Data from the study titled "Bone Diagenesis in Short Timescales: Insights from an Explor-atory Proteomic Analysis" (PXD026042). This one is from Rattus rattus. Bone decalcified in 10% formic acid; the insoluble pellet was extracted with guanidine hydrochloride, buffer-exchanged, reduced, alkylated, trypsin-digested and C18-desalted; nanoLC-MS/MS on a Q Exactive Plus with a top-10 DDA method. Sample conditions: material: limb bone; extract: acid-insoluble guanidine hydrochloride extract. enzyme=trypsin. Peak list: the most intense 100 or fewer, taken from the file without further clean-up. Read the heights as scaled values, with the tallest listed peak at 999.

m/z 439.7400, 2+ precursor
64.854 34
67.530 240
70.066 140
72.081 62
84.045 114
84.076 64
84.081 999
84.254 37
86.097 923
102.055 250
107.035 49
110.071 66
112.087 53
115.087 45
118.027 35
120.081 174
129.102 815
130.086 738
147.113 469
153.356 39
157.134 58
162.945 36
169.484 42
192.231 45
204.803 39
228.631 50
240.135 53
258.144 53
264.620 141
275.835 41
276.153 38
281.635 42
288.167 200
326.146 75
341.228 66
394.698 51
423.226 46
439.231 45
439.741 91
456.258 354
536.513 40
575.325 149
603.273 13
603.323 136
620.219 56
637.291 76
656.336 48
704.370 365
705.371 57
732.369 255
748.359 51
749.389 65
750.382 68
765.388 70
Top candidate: LARDFEK (98%)
Modifications: none; Calculated monoisotopic mass: 877.4658 Da; Error: -0.4 ppm; Explained intensity: 76%; Termini: one end was not made by the enzyme; Order not shown by the fragments: A2-R3
Peaks accounted for: 84.05 imm. E-H2O, 84.08 imm. K-NH3, 86.10 imm. L/I, 102.06 imm. E, 112.09 imm. R-NH3, 120.08 imm. F, 129.10 y1-H2O, 130.09 y1-NH3, 147.11 y1, 157.13 a2, 228.63 b4^2, 258.14 y2-H2O, 276.15 y2, 341.23 b3, 423.23 y3, 439.74 precursor^2, 456.26 b4, 575.33 a5, 603.32 b5, 704.37 a6, 705.37 a6 M+1, 732.37 b6, 748.36 y6-NH3, 765.39 y6